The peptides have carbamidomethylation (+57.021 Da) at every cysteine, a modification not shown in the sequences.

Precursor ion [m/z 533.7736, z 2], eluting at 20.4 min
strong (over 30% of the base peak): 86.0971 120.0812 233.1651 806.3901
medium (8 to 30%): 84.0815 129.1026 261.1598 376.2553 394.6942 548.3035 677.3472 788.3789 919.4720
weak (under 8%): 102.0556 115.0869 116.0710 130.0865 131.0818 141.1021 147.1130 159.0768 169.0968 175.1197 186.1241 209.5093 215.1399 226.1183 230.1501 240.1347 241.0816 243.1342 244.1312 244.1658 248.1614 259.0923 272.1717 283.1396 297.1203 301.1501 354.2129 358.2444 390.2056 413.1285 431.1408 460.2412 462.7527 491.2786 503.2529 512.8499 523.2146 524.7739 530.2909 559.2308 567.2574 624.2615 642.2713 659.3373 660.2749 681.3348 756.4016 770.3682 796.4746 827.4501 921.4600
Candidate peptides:
- FLEEGDKTK, probability 99%
Modified residues: none; Calculated monoisotopic mass: 1065.5342 Da; Precursor mass error: -1.5 ppm; Bond coverage: 8 of 8; Measured neutral mass: 1065.533 Da; Order not shown by the fragments: none
Fragment annotation: {"Imm-K-NH3": 84.08, "Imm-L/I": 86.10, "Imm-E": 102.06, "Imm-F": 120.08, "y1-H2O": 129.10, "y1-NH3": 130.09, "y1": 147.11, "internal-LE-CO": 215.14, "y2-H2O": 230.15, "a2": 233.17, "internal-EE-H2O": 241.08, "internal-LE": 243.13, "internal-DK": 244.13, "y2": 248.16, "internal-EE": 259.09, "b2": 261.16, "internal-GDK": 301.15, "y3-H2O": 358.24, "y3": 376.26, "b3": 390.21, "y7-H2O(2+)": 394.69, "internal-EEGD": 431.14, "y8(2+)": 460.24, "y4": 491.28, "parent-H2O(2+)": 524.77, "y5-H2O": 530.29, "y5": 548.30, "y6-H2O": 659.34, "y6": 677.35, "y7-H2O": 788.38, "y7": 806.39, "y8": 919.47}

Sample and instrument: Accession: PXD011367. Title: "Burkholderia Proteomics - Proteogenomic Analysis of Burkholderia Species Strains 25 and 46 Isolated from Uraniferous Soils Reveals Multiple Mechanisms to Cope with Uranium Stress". The sample is from Burkholderia sp. H5.7(2011). Experimental condition: strain: SRS-46; genome: SAMN08567954; material: cells; treatment: uranyl nitrate; dose: 1000 µM uranium; time: 1 day; medium: 4 M medium with 0.04% yeast extract. The digest was prepared with trypsin. Instrument: Q Exactive.